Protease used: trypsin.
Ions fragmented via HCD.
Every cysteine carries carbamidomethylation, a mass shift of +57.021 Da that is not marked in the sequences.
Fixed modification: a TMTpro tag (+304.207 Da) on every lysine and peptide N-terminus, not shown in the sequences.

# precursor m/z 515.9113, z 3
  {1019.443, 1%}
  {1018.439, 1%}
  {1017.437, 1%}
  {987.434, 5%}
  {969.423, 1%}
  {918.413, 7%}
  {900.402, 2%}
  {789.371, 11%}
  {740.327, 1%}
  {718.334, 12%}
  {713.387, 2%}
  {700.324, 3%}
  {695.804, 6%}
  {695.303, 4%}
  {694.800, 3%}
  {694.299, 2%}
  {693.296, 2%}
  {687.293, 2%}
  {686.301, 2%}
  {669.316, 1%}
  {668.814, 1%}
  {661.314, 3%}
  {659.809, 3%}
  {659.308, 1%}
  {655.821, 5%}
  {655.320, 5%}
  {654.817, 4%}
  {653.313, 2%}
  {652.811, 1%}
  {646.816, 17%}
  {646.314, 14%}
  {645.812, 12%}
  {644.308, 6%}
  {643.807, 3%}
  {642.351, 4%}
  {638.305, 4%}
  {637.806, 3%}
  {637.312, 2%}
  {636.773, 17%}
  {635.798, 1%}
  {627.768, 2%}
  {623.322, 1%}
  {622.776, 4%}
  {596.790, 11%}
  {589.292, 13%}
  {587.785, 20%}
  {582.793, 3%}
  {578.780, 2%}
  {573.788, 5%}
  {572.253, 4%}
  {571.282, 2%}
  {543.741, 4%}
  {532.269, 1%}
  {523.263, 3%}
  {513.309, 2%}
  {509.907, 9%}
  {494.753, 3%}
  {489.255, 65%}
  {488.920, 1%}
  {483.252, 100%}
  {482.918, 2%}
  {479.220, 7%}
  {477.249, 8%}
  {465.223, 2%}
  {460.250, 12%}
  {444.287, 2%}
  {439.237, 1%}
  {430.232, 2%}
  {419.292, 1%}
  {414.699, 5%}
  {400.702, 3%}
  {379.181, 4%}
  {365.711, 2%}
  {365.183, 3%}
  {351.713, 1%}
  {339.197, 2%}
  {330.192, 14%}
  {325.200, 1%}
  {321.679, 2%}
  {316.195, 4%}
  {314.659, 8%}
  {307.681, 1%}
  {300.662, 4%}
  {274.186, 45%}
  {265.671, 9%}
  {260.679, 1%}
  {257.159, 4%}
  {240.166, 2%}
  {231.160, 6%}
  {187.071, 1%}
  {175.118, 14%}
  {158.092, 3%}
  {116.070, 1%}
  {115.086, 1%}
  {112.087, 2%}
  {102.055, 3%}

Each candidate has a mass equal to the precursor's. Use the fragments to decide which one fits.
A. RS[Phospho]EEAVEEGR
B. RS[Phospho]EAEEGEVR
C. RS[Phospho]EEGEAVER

Result: B, RS[Phospho]EAEEGEVR. Matched b and y ions stand at 9 for A, 16 for B and 8 for C.

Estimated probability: 99%
What each peak is: 102.06 = imm. E; 112.09 = imm. R-NH3; 158.09 = y1-NH3; 175.12 = y1; 187.07 = internal EG; 231.16 = b1^2+; 257.16 = y2-NH3; 265.67 = b2-H3PO4^2+; 274.19 = y2; 314.66 = b2^2+; 330.19 = b3-H3PO4^2+; 365.71 = b4-H3PO4^2+; 379.18 = b3^2+; 414.70 = b4^2+; 430.23 = b5-H3PO4^2+; 460.25 = y4; 479.22 = b5^2+; 483.25 = parent-H3PO4^3+; 494.75 = b6-H3PO4^2+; 509.91 = parent-H2O^3+; 523.26 = b7-H3PO4^2+; 543.74 = b6^2+; 571.28 = y5-H2O; 572.25 = b7^2+; 587.79 = b8-H3PO4^2+; 589.29 = y5; 627.77 = b8-H2O^2+; 636.77 = b8^2+; 637.31 = b9-H3PO4^2+; 686.30 = b9^2+; 700.32 = y6-H2O; 718.33 = y6; 740.33 = b3-NH3; 789.37 = y7; 900.40 = y8-H2O; 918.41 = y8; 987.43 = y9-H3PO4